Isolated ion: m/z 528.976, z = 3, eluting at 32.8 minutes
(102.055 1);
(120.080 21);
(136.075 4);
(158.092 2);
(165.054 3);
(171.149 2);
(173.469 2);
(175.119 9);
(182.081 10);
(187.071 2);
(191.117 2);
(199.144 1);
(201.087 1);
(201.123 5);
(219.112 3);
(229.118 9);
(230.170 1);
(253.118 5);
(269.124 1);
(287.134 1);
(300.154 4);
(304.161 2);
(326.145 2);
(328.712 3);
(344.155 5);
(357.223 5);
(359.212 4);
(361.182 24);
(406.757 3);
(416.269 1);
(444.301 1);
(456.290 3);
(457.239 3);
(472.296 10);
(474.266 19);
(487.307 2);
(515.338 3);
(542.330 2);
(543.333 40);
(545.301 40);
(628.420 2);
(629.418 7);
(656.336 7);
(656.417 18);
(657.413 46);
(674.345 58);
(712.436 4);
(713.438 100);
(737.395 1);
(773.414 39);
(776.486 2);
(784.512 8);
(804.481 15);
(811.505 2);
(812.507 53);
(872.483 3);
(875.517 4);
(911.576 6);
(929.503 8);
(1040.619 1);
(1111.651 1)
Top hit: (tmt)-ELALGVVEALGER (very high)
Chemical formula: C67[13C]4H122N17[15N]O22; Calculated monoisotopic mass: 1583.9086 Da; Bonds covered: 12 of 12; Protein match: Glutamyl-tRNA synthetase-like protein (CTHT_0065880, G0SGD0); Protein's organism: Chaetomium thermophilum; Precursor neutral mass: 1583.906 Da; Residues whose order the peaks leave open: none
Fragment matches: y(1) +R = 175.119; y(2) +E = 304.161; y(3) +G = 361.182; y(4) +L = 474.266; y(5) +A = 545.301; y(6) +E = 674.345; y(7) +V = 773.414; y(8) +V = 872.483; y(9) +G = 929.503; b(1) +(tmt)-E = 359.212; b(2) +L = 472.296; b(3) +A = 543.333; b(4) +L = 656.417; b(5) +G = 713.438; b(6) +V = 812.507; b(7) +V = 911.576; b(8) +E = 1040.619; b(9) +A = 1111.651; y(1)-NH3 = 158.092; y(2)-NH3 = 287.134; y(3)-NH3 = 344.155; y(4)-NH3 = 457.239; y(6)-H2O = 656.336; a(2) = 444.301; a(3) = 515.338; a(4) = 628.420; a(6) = 784.512; internal-VV-CO = 171.149; internal-GE = 187.071; internal-VV = 199.144; internal-EA = 201.087; internal-VE-CO = 201.123; internal-VE = 229.118; internal-VEA = 300.154; immonium E = 102.055; tag ion = 230.170

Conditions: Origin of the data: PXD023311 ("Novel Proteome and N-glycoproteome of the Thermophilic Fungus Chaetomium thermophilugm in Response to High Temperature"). The origin of the sample is Thermochaetoides thermophila. Sample details: strain: CGMCC 3.17990; material: mycelium; medium: CCM medium; time: 3 days growth; temperature: 30, 50 and 55 °C mixed in one TMT set; fraction: 18. Proteins were cut into peptides with trypsin. The instrument was Q Exactive Plus, and the fragmentation method was HCD.